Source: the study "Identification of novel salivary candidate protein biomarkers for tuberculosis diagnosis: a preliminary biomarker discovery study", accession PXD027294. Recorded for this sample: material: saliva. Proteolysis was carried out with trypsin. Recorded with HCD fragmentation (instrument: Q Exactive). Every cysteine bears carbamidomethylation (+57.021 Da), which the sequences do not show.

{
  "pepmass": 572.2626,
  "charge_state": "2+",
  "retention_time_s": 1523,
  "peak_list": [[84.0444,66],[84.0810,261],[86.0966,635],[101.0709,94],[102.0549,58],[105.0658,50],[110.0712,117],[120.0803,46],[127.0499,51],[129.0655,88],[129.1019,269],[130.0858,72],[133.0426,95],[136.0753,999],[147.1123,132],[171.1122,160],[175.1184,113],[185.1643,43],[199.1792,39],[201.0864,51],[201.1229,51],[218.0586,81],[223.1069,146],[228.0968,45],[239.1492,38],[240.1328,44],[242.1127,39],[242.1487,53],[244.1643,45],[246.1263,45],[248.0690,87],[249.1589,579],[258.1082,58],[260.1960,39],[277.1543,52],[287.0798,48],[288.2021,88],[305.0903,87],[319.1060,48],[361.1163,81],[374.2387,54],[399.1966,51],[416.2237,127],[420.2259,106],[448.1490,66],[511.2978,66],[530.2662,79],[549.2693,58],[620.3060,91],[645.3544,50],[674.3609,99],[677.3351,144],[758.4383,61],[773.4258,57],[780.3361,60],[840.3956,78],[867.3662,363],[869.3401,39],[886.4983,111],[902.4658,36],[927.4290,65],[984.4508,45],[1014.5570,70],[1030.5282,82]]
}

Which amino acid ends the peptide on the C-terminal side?
Residue: lysine (K).

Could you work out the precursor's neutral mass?
Applying (m/z − 1.00728) × 2 yields 1142.511 Da.

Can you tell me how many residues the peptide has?
9 amino acid residues.

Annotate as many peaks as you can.
immonium E-H2O = 84.0444, immonium K-NH3 = 84.0810, immonium L/I = 86.0966, immonium E = 102.0549, y1-H2O = 129.1019, y1-NH3 = 130.0858, immonium C(cam) = 133.0426, immonium Y = 136.0753, y1 = 147.1123, int AE = 201.0864, int IS = 201.1229, int SC = 248.0690, a2 = 249.1589, y2 = 260.1960, b2 = 277.1543, int SCA = 319.1060, int CAE = 361.1163, y3 = 420.2259, int SCAE = 448.1490, y4 = 549.2693, y5 = 620.3060, y6 = 780.3361, y7 = 867.3662

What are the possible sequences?
YISCAECLK - 0.99
Probably co-isolated: IGAEVYHNLK [z=2] - b2 = 171.1122, b3 = 242.1487, y3 = 374.2387, y4 = 511.2978, y5 = 674.3609, y6 = 773.4258, y7 = 902.4658, y9 = 1030.5282